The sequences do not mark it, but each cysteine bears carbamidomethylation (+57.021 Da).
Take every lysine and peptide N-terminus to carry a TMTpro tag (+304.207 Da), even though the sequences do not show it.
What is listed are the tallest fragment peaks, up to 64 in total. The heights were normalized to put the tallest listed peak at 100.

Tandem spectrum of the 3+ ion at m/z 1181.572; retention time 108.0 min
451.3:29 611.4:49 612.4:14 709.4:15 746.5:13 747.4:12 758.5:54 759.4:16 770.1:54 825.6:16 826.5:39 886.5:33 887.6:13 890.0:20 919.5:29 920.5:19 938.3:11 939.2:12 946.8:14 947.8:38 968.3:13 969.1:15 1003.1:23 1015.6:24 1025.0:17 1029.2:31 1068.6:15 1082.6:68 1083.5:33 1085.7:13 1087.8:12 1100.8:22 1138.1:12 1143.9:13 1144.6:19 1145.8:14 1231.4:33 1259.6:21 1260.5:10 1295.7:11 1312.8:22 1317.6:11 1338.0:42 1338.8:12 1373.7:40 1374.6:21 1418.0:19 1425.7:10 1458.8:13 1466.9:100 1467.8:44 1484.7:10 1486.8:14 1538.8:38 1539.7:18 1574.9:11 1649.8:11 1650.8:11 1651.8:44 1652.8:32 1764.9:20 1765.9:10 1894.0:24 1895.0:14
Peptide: EDCPLYN(deam)GGNIILEYLNDEEQFCK [65%]; alternatively EDCPLYNGGN(deam)IILEYLNDEEQFCK [25%]
Protein: AN1-type zinc finger protein 1 (ZFAND1, Q8TCF1) | Species: Homo sapiens | Precursor neutral mass: 3541.694 Da
Fragment ions under the best match:
451.3 29 y_1
611.4 49 y_2
612.4 14 y_2+i
709.4 15 b_3
746.5 13 ?
747.4 12 ?
758.5 54 y_3
759.4 16 y_3+i
770.1 54 b_11^2
825.6 16 y_10^2
826.5 39 b_12^2
886.5 33 y_4
887.6 13 y_4+i
890.0 20 y_11^2
919.5 29 b_5
920.5 19 b_5+i
938.3 11 ?
939.2 12 ?
946.8 14 y_12^2
947.8 38 b_14^2
968.3 13 ?
969.1 15 ?
1003.1 23 y_13^2
1015.6 24 y_5
1025.0 17 ?
1029.2 31 b_15^2
1068.6 15 ?
1082.6 68 b_6
1083.5 33 b_6+i
1085.7 13 b_16^2
1087.8 12 ?
1100.8 22 ?
1138.1 12 ?
1143.9 13 ?
1144.6 19 y_6
1145.8 14 ?
1231.4 33 y_18^2
1259.6 21 y_7
1260.5 10 y_7+i
1295.7 11 ?
1312.8 22 y_19^2
1317.6 11 ?
1338.0 42 ?
1338.8 12 ?
1373.7 40 y_8
1374.6 21 y_8+i
1418.0 19 y_21^2
1425.7 10 b_10
1458.8 13 ?
1466.9 100 b_22^2
1467.8 44 ?
1484.7 10 ?
1486.8 14 y_9
1538.8 38 b_11
1539.7 18 b_11+i
1574.9 11 ?
1649.8 11 y_10
1650.8 11 y_10+i
1651.8 44 b_12
1652.8 32 b_12+i
1764.9 20 b_13
1765.9 10 b_13+i
1894.0 24 b_14
1895.0 14 b_14+i

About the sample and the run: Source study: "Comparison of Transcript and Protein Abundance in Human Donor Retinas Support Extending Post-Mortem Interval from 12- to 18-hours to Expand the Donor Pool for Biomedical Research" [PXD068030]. The specimen is from Homo sapiens. Conditions of this sample: material: retina (macular punch inferior to fovea); mixed in multiplex: post-mortem interval 12 h and 18 h, 7 donors; fraction: high pH fraction 22% acetonitrile. enzyme=trypsin. Spectra were recorded on Orbitrap Eclipse using CID fragmentation. Expect fragment mass errors of up to 0.5 m/z.